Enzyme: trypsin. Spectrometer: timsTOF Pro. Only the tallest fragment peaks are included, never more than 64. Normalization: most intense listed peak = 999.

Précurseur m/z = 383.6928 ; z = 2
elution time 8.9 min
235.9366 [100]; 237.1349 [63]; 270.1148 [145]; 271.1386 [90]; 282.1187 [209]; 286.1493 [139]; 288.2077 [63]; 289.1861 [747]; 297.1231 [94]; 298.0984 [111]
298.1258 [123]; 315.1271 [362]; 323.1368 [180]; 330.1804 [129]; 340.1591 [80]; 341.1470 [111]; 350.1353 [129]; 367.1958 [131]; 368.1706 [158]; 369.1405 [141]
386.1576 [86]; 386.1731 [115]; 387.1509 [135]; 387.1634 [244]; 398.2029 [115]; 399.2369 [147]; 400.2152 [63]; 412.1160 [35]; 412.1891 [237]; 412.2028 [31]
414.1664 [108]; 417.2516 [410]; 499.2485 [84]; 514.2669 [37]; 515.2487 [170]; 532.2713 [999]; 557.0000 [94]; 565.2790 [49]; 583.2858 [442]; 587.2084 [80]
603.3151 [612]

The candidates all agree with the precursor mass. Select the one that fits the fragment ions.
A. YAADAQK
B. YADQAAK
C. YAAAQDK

B, i.e. YADQAAK.

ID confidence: 95%
Peak identities: 271.1386: int QAA, 289.1861: y3, 350.1353: b3, 399.2369: y4-H2O, 400.2152: y4-NH3, 417.2516: y4, 514.2669: y5-H2O, 515.2487: y5-NH3, 532.2713: y5, 603.3151: y6